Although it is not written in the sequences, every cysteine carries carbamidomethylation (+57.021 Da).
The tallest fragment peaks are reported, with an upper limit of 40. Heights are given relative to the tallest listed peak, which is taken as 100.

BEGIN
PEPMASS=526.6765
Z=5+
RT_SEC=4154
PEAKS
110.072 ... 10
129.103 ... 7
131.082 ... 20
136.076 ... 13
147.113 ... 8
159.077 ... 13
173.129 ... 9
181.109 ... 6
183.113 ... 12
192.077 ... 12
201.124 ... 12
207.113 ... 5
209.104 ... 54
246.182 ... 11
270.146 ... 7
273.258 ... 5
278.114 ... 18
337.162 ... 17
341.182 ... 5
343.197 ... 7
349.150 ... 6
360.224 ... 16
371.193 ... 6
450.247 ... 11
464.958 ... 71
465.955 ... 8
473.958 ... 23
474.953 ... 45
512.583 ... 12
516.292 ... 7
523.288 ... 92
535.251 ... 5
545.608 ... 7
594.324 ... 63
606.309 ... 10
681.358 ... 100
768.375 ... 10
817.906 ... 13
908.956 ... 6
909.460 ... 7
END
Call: AHQLPGHLTQEHDAVLSLSAYNVK via the M+1 peak
Reliability: fairly high
Calculated mass: 2627.3456 Da | Intensity explained: 74% | Bond coverage: 12 of 23 | Protein: Cerebral cavernous malformations 2 protein (CCM2, Q9BSQ5) | Protein's organism: Homo sapiens | Observed mass: 2628.346 Da (M+1 peak) | Order taken from the database: A1-H2, P5-H7, L8-A14, L16-L18
Peaks accounted for: 110.072 [imm. H], 129.103 [y1-H2O], 131.082 [int. SA-CO], 136.076 [imm. Y], 147.113 [y1], 159.077 [int. SA], 173.129 [int. LS-CO], 181.109 [a2], 183.113 [int. LS-H2O], 201.124 [int. LS], 209.104 [b2], 246.182 [y2], 278.114 [int. YN], 337.162 [b3], 341.182 [y6^2], 343.197 [y3-NH3], 349.150 [int. AYN], 360.224 [y3], 371.193 [b7^2], 450.247 [b4], 512.583 [b14^3], 523.288 [y4], 545.608 [b15^3], 594.324 [y5], 681.358 [y6], 768.375 [b14^2], 817.906 [b15^2], 908.956 [b17-H2O^2], 909.460 [b17-H2O^2 M+1]

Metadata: Sample: Homo sapiens. Proteins were digested with trypsin. Fragmentation | HCD.